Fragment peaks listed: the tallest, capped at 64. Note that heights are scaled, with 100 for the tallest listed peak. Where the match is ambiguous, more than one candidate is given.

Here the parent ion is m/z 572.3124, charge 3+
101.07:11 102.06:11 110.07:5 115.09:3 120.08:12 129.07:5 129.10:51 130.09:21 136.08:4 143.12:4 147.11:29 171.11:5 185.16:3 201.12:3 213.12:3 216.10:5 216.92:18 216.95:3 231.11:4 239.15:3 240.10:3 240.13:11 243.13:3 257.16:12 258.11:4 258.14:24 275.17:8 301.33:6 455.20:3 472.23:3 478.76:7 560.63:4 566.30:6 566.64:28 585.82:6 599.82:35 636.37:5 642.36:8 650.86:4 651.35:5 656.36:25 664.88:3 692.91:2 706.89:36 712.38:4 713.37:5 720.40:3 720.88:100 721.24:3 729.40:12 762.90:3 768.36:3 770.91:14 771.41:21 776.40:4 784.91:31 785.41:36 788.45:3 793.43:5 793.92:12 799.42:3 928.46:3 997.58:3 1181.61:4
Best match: [-17.0265]-QFRGLQSRIELEQK (confidence 99%)
PTMs: cyclisation to pyroglutamate on the N-terminus | Formula: C75H123N23O23 | Theoretical neutral mass: 1713.9162 Da | Error: -0.5 ppm | Explained intensity: 69% | Bond coverage: 8 of 13 | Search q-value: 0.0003 | Measured neutral mass: 1713.915 Da | Order taken from the database: Q1-R3, L5-Q6, S7-R8, I9-E10
Marked peaks:
101.07: imm(Q)
102.06: imm(E)
120.08: imm(F)
129.10: y1-H2O
130.09: y1-NH3
143.12: int GL-CO
147.11: y1
171.11: int GL
216.10: int QS
231.11: a2
240.10: int EQ-H2O
243.13: int IE
257.16: y2-H2O
258.11: int EQ
258.14: y2-NH3
275.17: y2
455.20: b4-NH3
472.23: b4
478.76: b8++
566.30: p-H2O+++
566.64: p-NH3+++
599.82: b10++
650.86: y11++
656.36: b11++
713.37: b6
720.40: y12-NH3++
720.88: b12++
776.40: b13-NH3++
784.91: b13++
785.41: b13++ M+1
1181.61: b10-NH3

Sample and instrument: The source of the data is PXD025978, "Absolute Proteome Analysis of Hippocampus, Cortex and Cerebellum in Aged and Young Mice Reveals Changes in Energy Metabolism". Sampled organism(s): Mus musculus. The protease here was trypsin. Spectra were recorded on Q Exactive HF using HCD fragmentation.